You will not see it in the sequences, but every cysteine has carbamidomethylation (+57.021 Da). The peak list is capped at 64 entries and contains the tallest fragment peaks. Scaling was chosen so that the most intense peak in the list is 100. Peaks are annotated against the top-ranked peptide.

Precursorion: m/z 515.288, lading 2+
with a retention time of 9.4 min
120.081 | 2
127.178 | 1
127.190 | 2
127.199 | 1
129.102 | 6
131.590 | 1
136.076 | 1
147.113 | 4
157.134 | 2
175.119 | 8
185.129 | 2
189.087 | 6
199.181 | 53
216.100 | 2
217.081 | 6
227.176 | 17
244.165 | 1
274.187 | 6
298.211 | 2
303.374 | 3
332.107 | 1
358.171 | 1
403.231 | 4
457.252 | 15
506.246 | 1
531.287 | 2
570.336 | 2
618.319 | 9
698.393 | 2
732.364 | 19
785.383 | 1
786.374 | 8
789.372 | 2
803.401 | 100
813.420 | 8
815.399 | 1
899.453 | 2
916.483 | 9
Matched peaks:
y1: 175.119
y2: 274.187
y3: 403.231
y4: 531.287
y5: 618.319
y6: 732.364
y7: 803.401
y8: 916.483
b2: 227.176
b3: 298.211
y6-NH3²⁺: 358.171
y7-H2O: 785.383
y7-NH3: 786.374
y8-NH3: 899.453
a2: 199.181
internal-IA-CO: 157.134
internal-IA: 185.129
internal-SQ: 216.100
Proposed peptide: IIANSQEVR [firm, 99%]
Molecular formula: C43H76N14O15
Monoisotopic mass: 1028.5615 Da
Explained intensity: 79%
Backbone bonds with an ion: 8 of 8
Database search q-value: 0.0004
Protein's organism: Stylophora pistillata

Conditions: Origin (species): Stylophora pistillata. Sample details: material: whole body tissue; treatment: seawater pCO2 ~480 ppm (control); time: 62 days; medium: seawater at 28 C; method: Q Exactive HF, label-free. Protease: trypsin. Fragmented using HCD.